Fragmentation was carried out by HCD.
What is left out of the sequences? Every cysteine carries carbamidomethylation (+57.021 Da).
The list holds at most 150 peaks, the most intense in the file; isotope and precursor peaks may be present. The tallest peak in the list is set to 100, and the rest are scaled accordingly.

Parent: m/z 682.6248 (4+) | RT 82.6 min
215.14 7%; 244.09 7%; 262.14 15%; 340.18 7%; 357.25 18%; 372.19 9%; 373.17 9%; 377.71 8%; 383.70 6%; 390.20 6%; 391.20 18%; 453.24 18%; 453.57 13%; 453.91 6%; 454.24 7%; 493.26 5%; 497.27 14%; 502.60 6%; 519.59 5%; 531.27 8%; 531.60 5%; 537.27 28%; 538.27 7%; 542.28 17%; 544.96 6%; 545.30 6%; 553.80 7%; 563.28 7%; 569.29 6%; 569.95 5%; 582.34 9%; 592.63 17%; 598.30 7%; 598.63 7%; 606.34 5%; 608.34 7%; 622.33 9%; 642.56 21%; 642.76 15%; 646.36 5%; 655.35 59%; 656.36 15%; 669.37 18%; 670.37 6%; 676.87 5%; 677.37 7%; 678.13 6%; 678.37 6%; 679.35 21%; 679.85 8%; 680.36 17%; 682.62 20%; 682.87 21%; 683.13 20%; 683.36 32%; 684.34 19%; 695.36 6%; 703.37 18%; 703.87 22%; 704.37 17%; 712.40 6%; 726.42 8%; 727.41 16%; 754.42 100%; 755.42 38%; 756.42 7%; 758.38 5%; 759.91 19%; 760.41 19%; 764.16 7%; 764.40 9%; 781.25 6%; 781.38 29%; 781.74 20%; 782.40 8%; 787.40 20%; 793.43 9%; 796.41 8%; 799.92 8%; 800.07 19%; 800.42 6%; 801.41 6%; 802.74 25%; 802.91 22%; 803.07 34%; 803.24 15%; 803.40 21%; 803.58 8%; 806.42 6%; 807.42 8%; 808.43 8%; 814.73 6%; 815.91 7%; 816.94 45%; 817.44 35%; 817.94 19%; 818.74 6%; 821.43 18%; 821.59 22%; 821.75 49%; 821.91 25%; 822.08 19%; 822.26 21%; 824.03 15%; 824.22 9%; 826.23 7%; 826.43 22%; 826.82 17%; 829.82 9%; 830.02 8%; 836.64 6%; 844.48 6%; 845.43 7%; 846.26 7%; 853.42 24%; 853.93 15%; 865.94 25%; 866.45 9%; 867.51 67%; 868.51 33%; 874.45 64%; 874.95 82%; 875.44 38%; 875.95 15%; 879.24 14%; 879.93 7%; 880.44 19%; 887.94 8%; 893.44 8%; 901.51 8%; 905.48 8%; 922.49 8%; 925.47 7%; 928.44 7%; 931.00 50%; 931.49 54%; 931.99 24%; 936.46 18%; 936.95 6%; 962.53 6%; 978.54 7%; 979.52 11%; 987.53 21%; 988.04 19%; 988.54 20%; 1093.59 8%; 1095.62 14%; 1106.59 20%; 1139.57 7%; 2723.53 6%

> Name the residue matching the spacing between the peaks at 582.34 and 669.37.
The difference is 87.03, which corresponds to serine (S), residue mass 87.03.

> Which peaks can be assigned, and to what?
m/z 582.34: y(4)
m/z 669.37: y(5)
m/z 703.37: y(11)^2
m/z 759.91: y(12)^2
m/z 816.94: y(13)^2
m/z 544.96: y(13)^3
m/z 874.45: y(14)^2
m/z 987.53: y(16)^2
m/z 655.35: b(6)
m/z 754.42: b(7)
m/z 377.71: b(7)^2
m/z 867.51: b(8)
m/z 1095.62: b(10)
m/z 865.94: y(14)-NH3^2
m/z 726.42: a(7)
m/z 682.62: precursor^4
m/z 545.30: y(13)^3 iso1
m/z 656.36: b(6) iso1
m/z 670.37: y(5) iso1
m/z 682.87: precursor^4 iso1
m/z 683.13: precursor^4 iso2
m/z 703.87: y(11)^2 iso1
m/z 704.37: y(11)^2 iso2
m/z 760.41: y(12)^2 iso1
m/z 817.44: y(13)^2 iso1
m/z 817.94: y(13)^2 iso2
m/z 866.45: y(14)-NH3^2 iso1
m/z 868.51: b(8) iso1
m/z 874.95: y(14)^2 iso1
m/z 988.04: y(16)^2 iso1
m/z 988.54: y(16)^2 iso2

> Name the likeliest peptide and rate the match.
1. [Carbamyl]-SGPRTLVLLDNLNVRETHSLFFR	0.99

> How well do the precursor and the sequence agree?
The calculated value is m/z 682.6227, and the resulting error is +3.1 ppm.

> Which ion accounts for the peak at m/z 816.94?
The ion at m/z 816.94 is y(13)^2, corresponding to the last 13 residues (NLNVRETHSLFFR), charge 2+.

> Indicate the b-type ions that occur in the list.
b6, b7, b8 and b10.